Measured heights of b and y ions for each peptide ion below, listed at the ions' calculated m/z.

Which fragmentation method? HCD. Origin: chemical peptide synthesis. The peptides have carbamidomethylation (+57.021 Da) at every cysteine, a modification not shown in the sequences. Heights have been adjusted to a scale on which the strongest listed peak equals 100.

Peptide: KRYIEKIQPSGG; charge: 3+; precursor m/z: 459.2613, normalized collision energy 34
133.06/100(y2) 220.09/21(y3) 281.18/2(b4++) 285.20/5(b2) 317.15/40(y4)
345.70/4(b5++) 409.75/13(b6++) 448.27/5(b3) 466.29/19(b7++) 530.32/30(b8++)
561.35/9(b4) 578.85/6(b9++) 622.36/8(b10++) 650.87/2(b11++) 686.38/2(y7)
690.39/25(b5) 818.49/9(b6) 931.57/5(b7) 1059.63/5(b8)

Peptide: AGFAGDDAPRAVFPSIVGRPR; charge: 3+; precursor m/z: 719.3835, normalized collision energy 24
175.12/14(y1) 272.17/15(y2) 276.13/62(b3) 347.17/27(b4) 441.27/76(y8++)
485.29/23(y4) 514.80/45(y9++) 515.24/14(b11++) 519.22/11(b6) 564.78/25(b12++)
584.36/26(y5) 634.25/25(b7) 638.31/17(b13++) 726.43/30(y13++) 761.95/92(y14++)
784.48/11(y7) 819.47/27(y15++) 876.98/18(y16++) 881.53/28(y8) 905.49/100(y17++)
941.01/52(y18++) 942.99/16(b19++) 991.52/12(b20++) 1128.54/16(b12) 1275.61/24(b13)

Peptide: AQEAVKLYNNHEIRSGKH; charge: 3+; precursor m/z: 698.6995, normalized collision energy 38
156.08/100(y1) 200.10/55(b2) 329.15/29(b3) 341.19/2(y3) 400.18/11(b4)
413.73/1(y7++) 428.23/3(y4) 482.26/3(y8++) 499.25/2(b5) 539.28/4(y9++)
584.33/9(y5) 596.30/5(y10++) 677.83/8(y11++) 697.41/17(y6) 734.38/11(y12++)
740.43/2(b7) 798.42/10(y13++) 826.45/19(y7) 847.96/4(y14++) 883.48/5(y15++)
948.00/3(y16++) 963.51/11(y8) 1077.55/7(y9) 1191.60/9(y10) 1354.66/9(y11)
1467.75/6(y12) 1595.84/2(y13)

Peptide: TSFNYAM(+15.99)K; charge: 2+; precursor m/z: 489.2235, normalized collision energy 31
147.11/48(y1) 189.09/68(b2) 294.15/46(y2) 336.16/4(b3) 365.19/65(y3)
395.18/7(y6++) 438.70/4(y7++) 450.20/2(b4) 528.25/61(y4) 642.29/100(y5)
789.36/84(y6) 876.39/32(y7)

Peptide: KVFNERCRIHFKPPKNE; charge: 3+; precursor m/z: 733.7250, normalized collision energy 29
148.06/14(y1) 262.10/27(y2) 390.20/5(y3) 487.25/9(y4) 545.78/14(b8++)
584.30/50(y5) 670.85/9(b10++) 713.37/9(y11++) 744.39/14(b11++) 791.43/9(y12++)
808.44/100(b12++) 856.96/14(b13++) 905.49/9(b14++) 969.54/45(b15++) 986.50/9(y15++)

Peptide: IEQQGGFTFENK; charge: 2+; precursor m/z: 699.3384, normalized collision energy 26
147.11/9(y1) 243.13/51(b2) 261.16/33(y2) 371.19/35(b3) 390.20/20(y3)
450.22/2(y8++) 499.25/13(b4) 514.25/4(y9++) 537.27/27(y4) 556.27/4(b5)
578.28/35(y10++) 613.29/2(b6) 638.31/37(y5) 642.80/7(y11++) 760.36/3(b7)
785.38/13(y6) 842.40/26(y7) 861.41/2(b8) 899.43/100(y8) 1008.48/1(b9)
1027.48/40(y9) 1137.52/6(b10) 1155.54/28(y10) 1284.59/11(y11)

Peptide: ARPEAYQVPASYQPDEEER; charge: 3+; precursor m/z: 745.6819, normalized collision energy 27
175.12/2(y1) 228.15/3(b2) 304.16/4(y2) 344.67/5(b6++) 387.67/19(y6++)
408.70/33(b7++) 433.20/3(y3) 451.70/2(y7++) 458.24/21(b8++) 506.76/5(b9++)
525.28/11(b5) 542.28/2(b10++) 562.25/8(y4) 585.80/3(b11++) 660.79/79(y11++)
667.33/1(b12++) 677.27/5(y5) 688.34/14(b6) 710.32/5(y12++) 731.36/4(b13++)
774.33/100(y6) 816.40/53(b7) 902.39/16(y7) 915.47/90(b8) 1065.45/13(y8)
1083.56/8(b10) 1152.48/15(y9) 1170.59/6(b11) 1223.52/8(y10) 1320.57/59(y11)
1333.65/4(b12) 1419.64/2(y12) 1461.71/5(b13)

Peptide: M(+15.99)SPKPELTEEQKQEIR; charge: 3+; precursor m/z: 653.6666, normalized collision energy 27
175.12/25(y1) 235.07/38(b2) 288.20/75(y2) 401.23/12(y6++) 465.75/12(y7++)
545.30/38(y4) 637.34/12(y10++) 673.40/25(y5) 750.39/100(y12++) 801.46/12(y6)
836.40/38(b14++) 862.96/75(y14++)

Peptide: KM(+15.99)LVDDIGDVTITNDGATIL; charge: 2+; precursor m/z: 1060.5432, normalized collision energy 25
245.19/21(y2) 276.14/10(b2) 346.23/19(y3) 389.22/10(b3) 474.29/7(y5)
488.29/31(b4) 589.32/10(y6) 602.30/10(b11++) 603.32/21(b5) 703.36/17(y7)
709.37/14(b13++) 718.34/12(b6) 804.41/55(y8) 823.90/29(b15++) 831.43/76(b7)
852.41/45(b16++) 887.93/38(b17++) 888.45/40(b8) 917.49/12(y9) 938.45/100(b18++)
995.00/90(b19++) 1003.48/33(b9) 1018.54/21(y10) 1102.54/74(b10) 1203.59/33(b11)
1289.66/12(y13) 1316.68/71(b12) 1417.72/14(b13)

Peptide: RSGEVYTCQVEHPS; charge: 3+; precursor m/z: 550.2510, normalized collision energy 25
106.05/2(y1) 203.10/32(y2) 284.64/2(y5++) 340.16/20(y3) 346.67/8(b6++)
348.67/3(y6++) 397.20/37(b7++) 428.68/26(y7++) 430.20/21(b4) 469.20/34(y4)
477.21/10(b8++) 479.21/31(y8++) 529.27/100(b5) 541.24/13(b9++) 560.74/10(y9++)
568.27/44(y5) 590.77/7(b10++) 692.34/83(b6) 696.33/42(y6) 723.83/5(b12++)
793.38/32(b7) 856.36/45(y7) 953.41/8(b8) 957.41/32(y8) 1081.47/10(b9)
1120.47/3(y9)

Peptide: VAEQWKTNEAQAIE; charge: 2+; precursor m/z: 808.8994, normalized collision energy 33
148.06/57(y1) 171.11/100(b2) 261.14/96(y2) 300.16/50(b3) 332.18/12(y3)
428.21/54(b4) 460.24/6(y4) 479.24/5(b8++) 543.76/50(b9++) 579.28/56(b10++)
614.29/63(b5) 643.31/53(b11++) 659.33/11(y11++) 678.83/52(b12++) 742.39/13(b6)
759.37/3(y13++) 843.44/17(b7) 957.48/18(b8) 1003.51/11(y9) 1086.52/26(b9)
1157.56/65(b10) 1189.58/8(y10) 1285.62/12(b11) 1356.65/20(b12)

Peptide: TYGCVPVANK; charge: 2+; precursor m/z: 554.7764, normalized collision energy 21
261.16/5(y2) 265.12/43(b2) 322.14/6(b3) 332.19/8(y3) 422.72/3(y8++)
482.17/7(b4) 504.25/14(y9++) 528.31/33(y5) 581.24/8(b5) 627.38/11(y6)
787.41/8(y7) 844.43/100(y8) 848.40/3(b8)

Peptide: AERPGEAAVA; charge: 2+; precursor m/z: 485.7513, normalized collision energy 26
189.12/16(y2) 356.17/10(b7++) 357.19/3(b3) 391.69/47(b8++) 441.23/15(b9++)
614.31/1(y7) 640.30/5(b6) 711.34/15(b7) 782.38/100(b8) 881.45/6(b9)